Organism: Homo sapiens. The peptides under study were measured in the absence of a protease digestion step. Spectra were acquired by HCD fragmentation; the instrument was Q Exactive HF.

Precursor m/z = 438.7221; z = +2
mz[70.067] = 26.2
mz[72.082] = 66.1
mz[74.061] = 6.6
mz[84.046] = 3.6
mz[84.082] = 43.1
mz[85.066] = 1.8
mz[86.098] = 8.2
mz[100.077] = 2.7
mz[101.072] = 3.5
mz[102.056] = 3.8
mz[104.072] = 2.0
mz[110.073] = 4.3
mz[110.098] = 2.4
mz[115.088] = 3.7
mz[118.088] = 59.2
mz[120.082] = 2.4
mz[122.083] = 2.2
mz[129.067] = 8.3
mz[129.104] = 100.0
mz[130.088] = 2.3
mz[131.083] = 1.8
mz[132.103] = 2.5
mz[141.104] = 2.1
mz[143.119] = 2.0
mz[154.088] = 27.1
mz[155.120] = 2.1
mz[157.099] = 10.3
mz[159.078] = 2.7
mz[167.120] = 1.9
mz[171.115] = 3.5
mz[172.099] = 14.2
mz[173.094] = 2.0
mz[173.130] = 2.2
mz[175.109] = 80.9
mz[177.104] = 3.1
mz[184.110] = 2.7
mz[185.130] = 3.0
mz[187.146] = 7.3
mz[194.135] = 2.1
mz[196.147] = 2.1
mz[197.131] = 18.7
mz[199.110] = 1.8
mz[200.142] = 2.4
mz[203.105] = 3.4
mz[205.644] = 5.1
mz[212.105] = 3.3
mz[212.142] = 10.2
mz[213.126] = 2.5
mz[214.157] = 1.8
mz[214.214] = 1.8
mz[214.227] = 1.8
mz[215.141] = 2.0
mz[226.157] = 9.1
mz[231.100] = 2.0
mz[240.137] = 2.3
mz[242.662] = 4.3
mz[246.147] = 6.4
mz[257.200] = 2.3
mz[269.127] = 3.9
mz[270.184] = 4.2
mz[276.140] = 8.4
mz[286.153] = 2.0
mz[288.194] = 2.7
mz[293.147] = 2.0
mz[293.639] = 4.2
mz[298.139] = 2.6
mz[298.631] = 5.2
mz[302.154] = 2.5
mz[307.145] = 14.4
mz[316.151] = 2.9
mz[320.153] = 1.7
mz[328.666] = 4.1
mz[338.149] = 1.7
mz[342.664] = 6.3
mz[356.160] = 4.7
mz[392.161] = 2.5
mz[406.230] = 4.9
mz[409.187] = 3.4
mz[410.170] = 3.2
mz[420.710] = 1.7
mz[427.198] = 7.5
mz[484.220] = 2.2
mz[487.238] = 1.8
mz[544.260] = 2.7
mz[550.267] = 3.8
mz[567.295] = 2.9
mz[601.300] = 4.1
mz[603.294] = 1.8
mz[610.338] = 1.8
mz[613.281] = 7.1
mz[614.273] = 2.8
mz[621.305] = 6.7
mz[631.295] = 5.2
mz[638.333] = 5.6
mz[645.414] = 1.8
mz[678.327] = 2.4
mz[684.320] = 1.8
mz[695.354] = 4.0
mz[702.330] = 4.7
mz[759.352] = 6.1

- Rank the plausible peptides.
  KM(ox)PNGSAGV
Reliability: 99%

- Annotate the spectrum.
  70.067 [immonium P]; 72.082 [immonium V]; 84.082 [immonium K-NH3]; 100.077 [y1-H2O]; 101.072 [int AG-CO]; 118.088 [y1]; 129.067 [int AG]; 131.083 [int SA-CO]; 157.099 [y2-H2O]; 159.078 [int SA]; 175.109 [y2]; 184.110 [int PN-CO]; 212.105 [int PN]; 212.142 [b2-CH4SO]; 246.147 [y3]; 269.127 [int PNG]; 276.140 [b2]; 307.145 [b6-H2O++]; 316.151 [b6++]; 342.664 [b7-H2O++]; 356.160 [int PNGS]; 427.198 [int PNGSA]; 484.220 [int PNGSAG]; 487.238 [b4]; 544.260 [b5]; 567.295 [b6-CH4SO]; 601.300 [y7]; 603.294 [a6]; 613.281 [b6-H2O]; 614.273 [b6-H2O iso1]; 631.295 [b6]; 638.333 [b7-CH4SO]; 684.320 [b7-H2O]; 695.354 [b8-CH4SO]; 702.330 [b7]; 759.352 [b8]

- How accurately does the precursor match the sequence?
  The theoretical value, m/z 438.7158, yields a relative error of +14.3 ppm.